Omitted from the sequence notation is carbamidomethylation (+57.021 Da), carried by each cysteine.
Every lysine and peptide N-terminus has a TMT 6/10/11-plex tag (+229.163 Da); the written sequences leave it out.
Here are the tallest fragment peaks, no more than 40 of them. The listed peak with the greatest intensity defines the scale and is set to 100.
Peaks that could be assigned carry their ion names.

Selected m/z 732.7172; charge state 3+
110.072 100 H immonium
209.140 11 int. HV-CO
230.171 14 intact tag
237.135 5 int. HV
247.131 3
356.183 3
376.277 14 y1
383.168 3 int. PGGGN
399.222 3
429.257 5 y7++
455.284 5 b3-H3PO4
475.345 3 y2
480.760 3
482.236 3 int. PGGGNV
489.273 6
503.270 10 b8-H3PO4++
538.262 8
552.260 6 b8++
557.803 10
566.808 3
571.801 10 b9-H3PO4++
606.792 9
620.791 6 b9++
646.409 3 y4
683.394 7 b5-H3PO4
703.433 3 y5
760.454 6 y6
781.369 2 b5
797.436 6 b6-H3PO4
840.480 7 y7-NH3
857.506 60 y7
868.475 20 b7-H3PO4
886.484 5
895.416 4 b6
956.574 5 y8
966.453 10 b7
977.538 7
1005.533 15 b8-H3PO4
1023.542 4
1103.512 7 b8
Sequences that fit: {"VGS[Phospho]LDNAHHVPGGGNVK": 0.99}
PTMs: phosphorylation on S3
Calculated monoisotopic mass: 2195.1254 Da
Error: +2.0 ppm
Explained intensity: 84%
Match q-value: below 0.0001
Protein's organism: Mus musculus
Order not shown by the fragments: V1-D5, G14-N15

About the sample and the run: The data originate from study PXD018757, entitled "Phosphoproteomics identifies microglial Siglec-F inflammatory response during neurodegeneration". The sample was obtained from Mus musculus. The protease here was trypsin. Ion dissociation was performed by HCD.